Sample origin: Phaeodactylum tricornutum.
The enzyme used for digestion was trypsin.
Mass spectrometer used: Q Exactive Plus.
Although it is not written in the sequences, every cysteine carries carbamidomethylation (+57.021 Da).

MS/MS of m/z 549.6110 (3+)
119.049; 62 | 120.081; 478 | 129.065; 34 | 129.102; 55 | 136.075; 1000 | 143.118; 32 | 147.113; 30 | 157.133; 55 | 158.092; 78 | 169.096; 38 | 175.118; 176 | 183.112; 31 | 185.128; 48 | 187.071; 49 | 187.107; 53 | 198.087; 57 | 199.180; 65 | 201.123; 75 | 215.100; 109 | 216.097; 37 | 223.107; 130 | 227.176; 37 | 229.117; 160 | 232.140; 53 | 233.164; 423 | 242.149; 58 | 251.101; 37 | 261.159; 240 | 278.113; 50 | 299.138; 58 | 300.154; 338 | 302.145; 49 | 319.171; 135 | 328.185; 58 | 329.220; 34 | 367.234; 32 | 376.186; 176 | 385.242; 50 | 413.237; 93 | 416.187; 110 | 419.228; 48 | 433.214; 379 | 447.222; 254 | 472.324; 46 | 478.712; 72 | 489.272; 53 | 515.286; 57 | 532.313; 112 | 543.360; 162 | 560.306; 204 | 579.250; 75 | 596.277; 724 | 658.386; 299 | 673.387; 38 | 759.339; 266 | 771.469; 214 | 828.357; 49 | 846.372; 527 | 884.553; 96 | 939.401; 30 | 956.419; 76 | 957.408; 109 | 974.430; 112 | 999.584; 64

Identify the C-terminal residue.
Arginine, written R.

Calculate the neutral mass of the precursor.
1645.811 Da, the result of (m/z minus 1.00728) times 3.

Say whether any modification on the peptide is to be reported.
No modifications to list.

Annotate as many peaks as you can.
imm Y 136.075, y5 596.277, y7 846.372, imm F 120.081, a2 233.164, y4 433.214, int LDA 300.154, y6 759.339, int FLDA 447.222, b2 261.159, b5 560.306, y1 175.118, int FLD 376.186, int LD 229.117, y3 319.171, int SY-CO 223.107, y8 974.430, a5 532.313, y4-NH3 416.187, y8-NH3 957.408, int LDAL 413.237, y1-NH3 158.092, y8-H2O 956.419, int LD-CO 201.123, y5-NH3 579.250, y8-H2O 2+ 478.712, int LQ 242.149, int QS-H2O 198.087, int AL-CO 157.133, y2 232.140, b4 489.272, int YN 278.113, int DA 187.071, y7-H2O 828.357, y3-NH3 302.145, int AL 185.128, b6 673.387, int QS 216.097, int SY 251.101

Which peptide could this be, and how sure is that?
IFLDALQSYYNSGR, 98%

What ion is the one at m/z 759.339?
The signal at m/z 759.339 corresponds to y6, namely the last 6 residues (YYNSGR), charge 1+.

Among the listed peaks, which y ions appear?
y1, y2, y3, y4, y5, y6, y7 and y8.

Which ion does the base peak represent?
m/z 136.075 represents imm Y, namely the immonium ion of tyrosine.

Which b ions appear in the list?
b2, b4, b5 and b6.